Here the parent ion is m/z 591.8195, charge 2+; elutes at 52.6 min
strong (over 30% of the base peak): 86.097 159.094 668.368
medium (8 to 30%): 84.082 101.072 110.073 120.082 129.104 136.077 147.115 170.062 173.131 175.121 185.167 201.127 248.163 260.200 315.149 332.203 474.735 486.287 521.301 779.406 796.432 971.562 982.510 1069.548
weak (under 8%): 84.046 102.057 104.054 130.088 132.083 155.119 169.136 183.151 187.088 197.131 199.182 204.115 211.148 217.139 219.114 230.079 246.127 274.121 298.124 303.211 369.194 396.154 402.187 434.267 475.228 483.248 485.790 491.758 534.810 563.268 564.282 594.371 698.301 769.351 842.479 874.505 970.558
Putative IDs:
  LSWQFSSVTK (prob. 99%)
PTMs: none | Molecular formula: C55H83N13O16 | Mass error: +13.8 ppm | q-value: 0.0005 | From protein: Signal transducer and activator of transcription 1-alpha/beta (STAT1, P42224) | Taxon: Homo sapiens | Precursor neutral mass: 1181.624 Da | Residues whose order the peaks leave open: S7-V8
Fragment assignments: 147.12 [y1]; 248.16 [y2]; 434.27 [y4]; 521.30 [y5]; 668.37 [y6]; 796.43 [y7]; 982.51 [y8]; 491.76 [y8²⁺]; 1069.55 [y9]; 201.13 [b2]; 129.10 [y1-H2O]; 130.09 [y1-NH3]; 779.41 [y7-NH3]; 483.25 [y8-NH3²⁺]; 369.19 [b3-H2O]; 173.13 [a2]; 246.13 [int. SW-CO]; 274.12 [int. SW]; 315.15 [int. WQ]; 84.05 [imm Q-NH3]; 84.08 [imm K-NH3]; 86.10 [imm L/I]; 101.07 [imm Q]; 120.08 [imm F]; 159.09 [imm W]

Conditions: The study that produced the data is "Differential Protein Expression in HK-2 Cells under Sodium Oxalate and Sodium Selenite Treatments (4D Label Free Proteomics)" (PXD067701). Source organism: Homo sapiens. Recorded for this sample: strain: HK-2; material: cells. enzyme=trypsin. Spectra were recorded on Q Exactive using HCD fragmentation.